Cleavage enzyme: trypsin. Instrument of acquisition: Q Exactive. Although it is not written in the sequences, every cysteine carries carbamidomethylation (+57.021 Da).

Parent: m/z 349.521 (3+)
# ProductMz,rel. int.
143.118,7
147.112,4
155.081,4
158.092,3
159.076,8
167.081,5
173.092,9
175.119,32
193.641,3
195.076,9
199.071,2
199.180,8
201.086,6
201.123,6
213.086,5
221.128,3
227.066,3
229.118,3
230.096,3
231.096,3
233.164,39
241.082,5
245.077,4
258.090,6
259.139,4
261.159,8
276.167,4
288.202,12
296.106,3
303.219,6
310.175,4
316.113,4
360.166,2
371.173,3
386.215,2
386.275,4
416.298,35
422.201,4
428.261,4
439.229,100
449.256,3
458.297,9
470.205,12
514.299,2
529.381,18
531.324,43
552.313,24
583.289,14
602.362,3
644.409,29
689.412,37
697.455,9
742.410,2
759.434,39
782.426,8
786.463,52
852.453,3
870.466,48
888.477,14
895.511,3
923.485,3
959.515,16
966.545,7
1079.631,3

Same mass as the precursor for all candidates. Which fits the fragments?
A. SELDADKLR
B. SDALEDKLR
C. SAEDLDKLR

Option: C; peptide: SAEDLDKLR. Matched ions (b and y): 6 for A, 5 for B and 9 for C.

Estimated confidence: 99%
Ions assigned:
| m/z | ion |
|---|---|
| 870.466 | y7-H2O+ |
| 531.324 | y4+ |
| 759.434 | y6+ |
| 416.298 | y3+ |
| 175.119 | y1+ |
| 644.409 | y5+ |
| 959.515 | y8+ |
| 888.477 | y7+ |
| 288.202 | y2+ |
| 159.076 | b2+ |
| 316.113 | internal AED |
| 158.092 | y1-NH3+ |
| 371.173 | b7-H2O++ |
| 514.299 | y4-NH3+ |
| 742.410 | y6-NH3+ |